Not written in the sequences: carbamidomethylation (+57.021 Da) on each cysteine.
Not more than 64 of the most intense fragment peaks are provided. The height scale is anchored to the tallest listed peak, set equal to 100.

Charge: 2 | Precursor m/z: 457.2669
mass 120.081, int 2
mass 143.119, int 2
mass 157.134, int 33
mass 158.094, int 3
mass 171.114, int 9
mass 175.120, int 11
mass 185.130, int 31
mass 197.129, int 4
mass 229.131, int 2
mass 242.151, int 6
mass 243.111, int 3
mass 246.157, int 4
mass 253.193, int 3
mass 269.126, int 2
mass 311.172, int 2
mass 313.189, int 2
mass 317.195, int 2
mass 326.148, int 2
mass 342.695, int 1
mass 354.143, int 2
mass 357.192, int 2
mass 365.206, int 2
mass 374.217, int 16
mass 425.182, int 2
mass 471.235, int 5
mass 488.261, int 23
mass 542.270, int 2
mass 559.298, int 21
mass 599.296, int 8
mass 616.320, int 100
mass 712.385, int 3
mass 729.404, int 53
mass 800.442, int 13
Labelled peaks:
| m/z | ion |
|---|---|
| 143.12 | int(LG-CO) |
| 157.13 | a2 |
| 158.09 | y1-NH3 |
| 171.11 | int(LG) |
| 175.12 | y1 |
| 185.13 | b2 |
| 229.13 | y2-NH3 |
| 242.15 | int(ALG) |
| 243.11 | int(GAN) |
| 246.16 | y2 |
| 313.19 | int(ALGA) |
| 317.20 | y3 |
| 357.19 | y4-NH3 |
| 365.21 | y8 2+ |
| 374.22 | y4 |
| 471.24 | y5-NH3 |
| 488.26 | y5 |
| 542.27 | y6-NH3 |
| 559.30 | y6 |
| 599.30 | y7-NH3 |
| 616.32 | y7 |
| 712.39 | y8-NH3 |
| 729.40 | y8 |
| 800.44 | y9 |
Call: LALGANGAAR
Certainty: secure, 99%
Molecular formula: C38H68N14O12
Monoisotopic mass: 912.5141 Da
Precursor mass error: +5.6 ppm
Cleavages seen: 9 of 9
Neutral mass: 912.519 Da
Order not shown by the fragments: none

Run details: Sample: Homo sapiens. MS2 fragmentation method: HCD.